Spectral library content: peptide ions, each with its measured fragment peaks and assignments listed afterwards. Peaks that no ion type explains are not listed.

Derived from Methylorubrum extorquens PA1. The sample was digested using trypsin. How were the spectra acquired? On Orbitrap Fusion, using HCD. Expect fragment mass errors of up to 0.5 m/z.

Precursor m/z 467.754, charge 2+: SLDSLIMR
    173.10 100 a(2)
    175.19 12 y(1)
    201.08 22 b(2)
    289.07 5 y(2)-17
    298.10 3 b(3)-18
    306.22 5 y(2)
    316.09 8 b(3)
    385.22 2 b(4)-18
    419.22 12 y(3)
    516.29 4 b(5)
    532.31 9 y(4)
    619.44 25 y(5)
    620.38 4 y(5) iso1
    716.48 3 y(6)-18
    734.44 59 y(6)
    735.38 14 y(6) iso1
Assignment confidence: 99%

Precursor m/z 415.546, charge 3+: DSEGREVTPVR
    157.09 14 y(1)-18
    175.06 67 y(1)
    185.07 10 b(2)-18
    186.28 25 y(3)^2
    203.11 14 b(2)
    274.07 7 y(2)
    371.19 73 y(3)
    372.27 11 y(3) iso1
    377.54 7 y(10)^3
    448.24 7 y(8)-18^2
    457.34 86 y(8)^2
    472.32 30 y(4)
    521.98 100 y(9)^2
    565.47 28 y(10)^2
    571.25 13 y(5)
Assignment confidence: 99%

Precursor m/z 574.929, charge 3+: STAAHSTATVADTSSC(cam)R
    189.05 17 b(2)
    260.05 15 b(3)
    404.12 21 y(3)-18
    422.17 42 y(3)
    450.25 17 b(5)-18
    455.27 16 b(10)-18^2
    464.49 29 b(10)^2
    509.18 46 y(4)
    610.29 62 y(5)
    611.22 16 y(5) iso1
    656.38 22 b(7)
    707.30 30 y(6)-18
    725.39 100 y(6)
    726.42 15 y(6) iso1
    727.38 17 b(8)
    778.29 30 y(7)-18
    796.35 66 y(7)
    828.49 29 b(9)
Assignment confidence: 99%

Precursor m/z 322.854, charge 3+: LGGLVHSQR
    171.05 13 b(2) or b(4)^2
    175.19 26 y(1)
    200.20 4 a(3)
    228.07 40 b(3)
    255.10 24 y(4)-18^2
    264.05 53 y(4)^2
    303.15 12 y(2)
    370.27 8 y(6)^2
    373.21 5 y(3)-17
    390.12 64 y(3)
    391.11 20 y(3) iso1
    398.62 4 y(7)^2
    427.50 4 y(8)^2
    509.21 10 y(4)-18
    527.27 100 y(4)
    528.21 36 y(4) iso1
    626.32 35 y(5)
    627.40 12 y(5) iso1
Assignment confidence: 99%

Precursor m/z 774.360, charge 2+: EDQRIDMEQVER
    175.20 9 y(1)
    513.25 2 y(4)-18
    531.28 3 y(4)
    643.63 12 y(10)-18^2
    652.53 100 y(10)^2
    757.42 10 b(6)
    765.55 27 precursor-18^2
    791.47 12 y(6)
    792.43 1 y(6) iso1
    906.58 3 y(7)
    1017.56 2 b(8)
    1019.57 2 y(8)
    1145.53 3 b(9)
    1244.58 2 b(10)
    1373.61 4 b(11)
    1374.67 2 b(11) iso1
Assignment confidence: 99%